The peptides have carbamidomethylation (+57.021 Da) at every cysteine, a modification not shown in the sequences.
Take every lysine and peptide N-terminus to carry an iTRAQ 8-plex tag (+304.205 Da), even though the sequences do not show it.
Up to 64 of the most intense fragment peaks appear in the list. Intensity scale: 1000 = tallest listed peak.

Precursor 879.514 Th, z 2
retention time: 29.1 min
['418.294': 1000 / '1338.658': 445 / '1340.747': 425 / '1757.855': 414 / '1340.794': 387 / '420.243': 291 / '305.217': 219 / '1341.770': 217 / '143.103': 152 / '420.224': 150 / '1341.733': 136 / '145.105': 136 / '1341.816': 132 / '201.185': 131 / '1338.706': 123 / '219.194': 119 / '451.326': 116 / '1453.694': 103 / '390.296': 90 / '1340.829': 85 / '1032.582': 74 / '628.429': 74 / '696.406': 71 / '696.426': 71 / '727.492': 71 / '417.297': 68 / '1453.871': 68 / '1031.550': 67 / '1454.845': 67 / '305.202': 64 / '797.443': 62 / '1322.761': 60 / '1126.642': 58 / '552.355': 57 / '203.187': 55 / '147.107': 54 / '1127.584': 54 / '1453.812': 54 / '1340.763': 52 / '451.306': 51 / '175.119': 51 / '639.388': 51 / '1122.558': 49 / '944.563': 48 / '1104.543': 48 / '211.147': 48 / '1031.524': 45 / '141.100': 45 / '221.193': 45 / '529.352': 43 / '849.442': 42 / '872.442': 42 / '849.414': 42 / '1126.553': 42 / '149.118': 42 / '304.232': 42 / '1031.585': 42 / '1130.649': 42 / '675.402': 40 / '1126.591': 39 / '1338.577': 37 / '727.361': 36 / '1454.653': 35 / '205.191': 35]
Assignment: IPLVSFTGSTK
Certainty: almost certain
Elemental formula: C67[13C]14H136N18[15N]2O22
Assignments:
* 451.326 = y1+
* 552.355 = y2+
* 639.388 = y3+
* 696.426 = y4+
* 797.443 = y5+
* 944.563 = y6+
* 1031.550 = y7+
* 1130.649 = y8+
* 1340.763 = y10+
* 418.294 = b1+
* 628.429 = b3+
* 727.492 = b4+
* 1322.761 = y10-H2O+
* 390.296 = a1+

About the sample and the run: In terms of species, the sample is from Arachis hypogaea. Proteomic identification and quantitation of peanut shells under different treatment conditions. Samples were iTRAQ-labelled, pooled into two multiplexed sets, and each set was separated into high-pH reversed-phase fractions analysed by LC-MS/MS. Sample conditions: run type: fraction series; material: shell; extract: high-pH reversed-phase peptide fraction; itraq channels: mixed treatment conditions. The peptides come from proteins digested with trypsin. Data were collected on TripleTOF 5600.